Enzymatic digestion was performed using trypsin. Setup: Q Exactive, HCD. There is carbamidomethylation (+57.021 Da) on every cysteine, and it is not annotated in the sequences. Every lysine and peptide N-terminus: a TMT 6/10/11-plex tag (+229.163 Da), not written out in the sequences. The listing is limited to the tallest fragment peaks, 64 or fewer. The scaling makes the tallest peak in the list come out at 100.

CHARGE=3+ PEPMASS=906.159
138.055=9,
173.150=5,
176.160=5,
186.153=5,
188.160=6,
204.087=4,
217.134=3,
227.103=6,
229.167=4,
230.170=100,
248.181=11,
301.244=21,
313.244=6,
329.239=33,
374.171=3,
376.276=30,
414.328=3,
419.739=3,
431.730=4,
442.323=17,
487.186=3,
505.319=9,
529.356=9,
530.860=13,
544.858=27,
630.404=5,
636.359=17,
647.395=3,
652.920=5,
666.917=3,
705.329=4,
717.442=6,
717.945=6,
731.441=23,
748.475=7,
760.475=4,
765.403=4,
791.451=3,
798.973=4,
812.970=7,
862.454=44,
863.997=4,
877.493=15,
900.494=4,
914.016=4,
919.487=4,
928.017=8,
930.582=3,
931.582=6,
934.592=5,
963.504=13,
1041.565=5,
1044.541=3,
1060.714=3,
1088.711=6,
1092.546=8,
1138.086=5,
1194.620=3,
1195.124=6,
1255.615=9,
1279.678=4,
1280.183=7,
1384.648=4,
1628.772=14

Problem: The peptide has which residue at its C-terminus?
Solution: Lysine, written K.

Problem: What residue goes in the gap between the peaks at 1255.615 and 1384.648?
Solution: Observed 129.033, residue mass 129.043, matched to glutamate (E).

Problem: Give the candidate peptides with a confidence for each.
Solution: VLSTTKPFEYETPEMEK - 0.99

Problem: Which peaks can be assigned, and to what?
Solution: 227.103 int(PE); 230.170 intact tag; 301.244 a1; 329.239 b1; 374.171 int(PFE); 376.276 y1; 414.328 a2; 431.730 y5++; 442.323 b2; 487.186 int(PEME); 505.319 y2; 529.356 b3; 544.858 b6++; 630.404 b4; 636.359 y3; 647.395 int(STTK); 666.917 b8++; 765.403 y4; 812.970 b10++; 862.454 y5; 877.493 b11++; 900.494 precursor-NH3+++; 928.017 b12++; 963.504 y6; 1060.714 a6; 1088.711 b6; 1092.546 y7; 1138.086 y15++; 1194.620 y16++; 1195.124 y16++ isotope; 1255.615 y8; 1384.648 y9; 1628.772 y11

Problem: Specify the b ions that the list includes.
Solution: b1, b2, b3, b4, b6, b8, b10, b11 and b12.

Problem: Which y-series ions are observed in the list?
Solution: y1, y2, y3, y4, y5, y6, y7, y8, y9, y11, y15 and y16.